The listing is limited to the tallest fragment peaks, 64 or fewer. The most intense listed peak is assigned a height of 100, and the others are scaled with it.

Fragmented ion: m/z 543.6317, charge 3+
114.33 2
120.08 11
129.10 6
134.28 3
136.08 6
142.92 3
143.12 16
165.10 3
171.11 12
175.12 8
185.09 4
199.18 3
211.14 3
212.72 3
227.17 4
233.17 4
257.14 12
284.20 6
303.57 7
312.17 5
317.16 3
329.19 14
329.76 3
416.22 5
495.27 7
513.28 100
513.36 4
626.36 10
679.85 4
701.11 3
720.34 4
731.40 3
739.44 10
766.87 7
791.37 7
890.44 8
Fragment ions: F immonium at 120.08 | a2 at 143.12 | y3(2+) at 165.10 | b2 at 171.11 | y1 at 175.12 | int PS at 185.09 | int LL-28 at 199.18 | int LP at 211.14 | int LL at 227.17 | y5(2+) at 257.14 | b3 at 284.20 | y3-17 at 312.17 | y3 at 329.19 | y4 at 416.22 | y5-18 at 495.27 | y5 at 513.28 | y6 at 626.36 | y7 at 739.44 | b8 at 791.37 | b9 at 890.44
Peptide matches:
1. AVIFDMGGVLLPSPGR 99%
Calculated mass: 1627.8756 Da; Precursor mass error: -1.4 ppm; Explained intensity: 79%; Bond coverage: 9 of 15; Taxon: Bos taurus; Stretches of unproven order: A1-V2, F4-G8, P14-G15

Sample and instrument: The sample was taken from Bos taurus. The digest was prepared with trypsin. MS instrument: Q Exactive HF.